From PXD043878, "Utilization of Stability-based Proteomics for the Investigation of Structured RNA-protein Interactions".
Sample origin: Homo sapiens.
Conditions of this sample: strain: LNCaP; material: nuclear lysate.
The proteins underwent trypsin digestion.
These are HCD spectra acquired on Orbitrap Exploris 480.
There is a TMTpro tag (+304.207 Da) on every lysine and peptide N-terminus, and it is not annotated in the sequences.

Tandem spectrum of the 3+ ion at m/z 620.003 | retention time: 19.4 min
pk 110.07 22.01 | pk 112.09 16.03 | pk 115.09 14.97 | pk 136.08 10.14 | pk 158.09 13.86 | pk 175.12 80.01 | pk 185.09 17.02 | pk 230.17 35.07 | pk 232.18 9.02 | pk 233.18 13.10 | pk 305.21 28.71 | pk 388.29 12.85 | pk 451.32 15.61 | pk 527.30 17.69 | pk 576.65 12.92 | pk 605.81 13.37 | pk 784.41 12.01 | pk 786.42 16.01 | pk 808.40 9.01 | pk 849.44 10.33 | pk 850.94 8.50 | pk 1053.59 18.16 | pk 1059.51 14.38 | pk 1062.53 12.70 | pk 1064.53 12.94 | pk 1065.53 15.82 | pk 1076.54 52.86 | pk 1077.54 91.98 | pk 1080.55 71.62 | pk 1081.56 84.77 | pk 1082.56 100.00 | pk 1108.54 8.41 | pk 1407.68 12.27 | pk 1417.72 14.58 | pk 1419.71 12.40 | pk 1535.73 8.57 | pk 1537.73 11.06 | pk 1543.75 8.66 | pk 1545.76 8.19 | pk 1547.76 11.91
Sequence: TDTGEPMGRGTK [0.60]
Peak labels: imm. R-NH3 at 112.09 | tag ion at 305.21 | y1 at 451.32 | b5 at 808.40 | b11 at 1407.68